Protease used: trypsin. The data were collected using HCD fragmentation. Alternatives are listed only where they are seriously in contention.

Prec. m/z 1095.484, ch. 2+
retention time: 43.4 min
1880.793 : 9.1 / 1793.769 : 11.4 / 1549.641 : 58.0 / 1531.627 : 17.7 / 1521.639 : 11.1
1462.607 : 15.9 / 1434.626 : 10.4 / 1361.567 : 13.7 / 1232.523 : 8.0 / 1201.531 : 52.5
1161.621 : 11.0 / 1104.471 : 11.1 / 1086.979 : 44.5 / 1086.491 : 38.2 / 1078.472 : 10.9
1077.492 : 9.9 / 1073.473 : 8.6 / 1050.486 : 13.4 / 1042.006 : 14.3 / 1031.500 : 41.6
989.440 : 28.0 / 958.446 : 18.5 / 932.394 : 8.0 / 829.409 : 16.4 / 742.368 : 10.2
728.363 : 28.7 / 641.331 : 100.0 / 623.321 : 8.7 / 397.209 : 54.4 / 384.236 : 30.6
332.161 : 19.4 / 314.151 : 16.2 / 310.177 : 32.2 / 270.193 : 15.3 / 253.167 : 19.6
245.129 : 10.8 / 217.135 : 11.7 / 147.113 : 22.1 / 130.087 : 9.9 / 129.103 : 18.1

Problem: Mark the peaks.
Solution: {"147.113": "y(1)", "310.177": "y(2)", "397.209": "y(3)", "728.363": "y(6)", "989.440": "y(8)", "1104.471": "y(9)", "1232.523": "y(10)", "270.193": "b(2)", "384.236": "b(3)", "742.368": "b(6)", "829.409": "b(7)", "958.446": "b(8)", "1201.531": "b(10)", "1361.567": "b(11)", "1462.607": "b(12)", "1549.641": "b(13)", "1793.769": "b(15)", "1880.793": "b(16)", "129.103": "y(1)-H2O", "130.087": "y(1)-NH3", "623.321": "y(5)-H2O", "253.167": "b(2)-NH3", "1531.627": "b(13)-H2O", "932.394": "b(16)-NH3²⁺", "1521.639": "a(13)", "1086.979": "parent-NH3²⁺", "217.135": "internal PF-CO", "245.129": "internal PF", "314.151": "internal SPF-H2O", "332.161": "internal SPF"}

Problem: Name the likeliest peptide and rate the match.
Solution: LRNPC(cam)TSEQN(deam)C(cam)TSPFSYK 90%; else LRNPTC(cam)SEQN(deam)C(cam)TSPFSYK 10%
The peaks leave doubt about the order of one residue pair.

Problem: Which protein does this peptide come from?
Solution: Integrin beta-1 (ITGB1, P05556), residues 203 to 220.

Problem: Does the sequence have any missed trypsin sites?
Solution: The missed-cleavage count is 1, with no cut after R2.

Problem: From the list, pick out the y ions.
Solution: y1, y2, y3, y6, y8, y9 and y10.

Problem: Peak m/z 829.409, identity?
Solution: Ion: b(7). m/z: 829.409. Corresponds to the first 7 residues (LRNPCTS), charge 1+.